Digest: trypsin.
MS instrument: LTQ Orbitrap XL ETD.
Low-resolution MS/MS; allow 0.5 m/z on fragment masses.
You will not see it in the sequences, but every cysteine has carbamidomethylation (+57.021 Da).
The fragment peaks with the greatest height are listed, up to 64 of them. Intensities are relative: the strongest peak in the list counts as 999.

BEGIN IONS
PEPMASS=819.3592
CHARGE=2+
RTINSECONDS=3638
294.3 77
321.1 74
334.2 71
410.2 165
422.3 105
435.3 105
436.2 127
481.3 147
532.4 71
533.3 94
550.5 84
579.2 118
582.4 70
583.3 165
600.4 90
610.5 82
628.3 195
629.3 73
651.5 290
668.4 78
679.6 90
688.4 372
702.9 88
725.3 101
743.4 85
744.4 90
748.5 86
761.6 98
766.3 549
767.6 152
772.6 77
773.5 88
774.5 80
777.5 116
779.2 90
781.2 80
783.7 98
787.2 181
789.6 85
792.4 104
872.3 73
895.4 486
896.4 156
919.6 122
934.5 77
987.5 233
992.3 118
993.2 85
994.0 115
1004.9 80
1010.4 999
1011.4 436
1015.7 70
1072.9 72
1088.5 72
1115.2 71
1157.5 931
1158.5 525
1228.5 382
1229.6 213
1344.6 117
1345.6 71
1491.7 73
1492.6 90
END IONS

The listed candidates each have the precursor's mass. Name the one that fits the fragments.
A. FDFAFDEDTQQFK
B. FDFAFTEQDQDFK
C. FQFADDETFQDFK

A; FDFAFDEDTQQFK. The number of matched b and y ions is 20 for A, 12 for B and 4 for C.

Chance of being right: 0.99
Fragment matches:
294.3 y2
422.3 y3
651.5 y5
766.3 y6
895.4 y7
1010.4 y8
1157.5 y9
579.2 y9²⁺
1228.5 y10
688.4 y11²⁺
410.2 b3
481.3 b4
628.3 b5
743.4 b6
872.3 b7
987.5 b8
1088.5 b9
1344.6 b11
1491.7 b12
532.4 y4-H2O
533.3 y4-NH3
725.3 b6-H2O
600.4 a5
629.3 b5 M+1
896.4 y7 M+1
1011.4 y8 M+1
1158.5 y9 M+1
1229.6 y10 M+1
1345.6 b11 M+1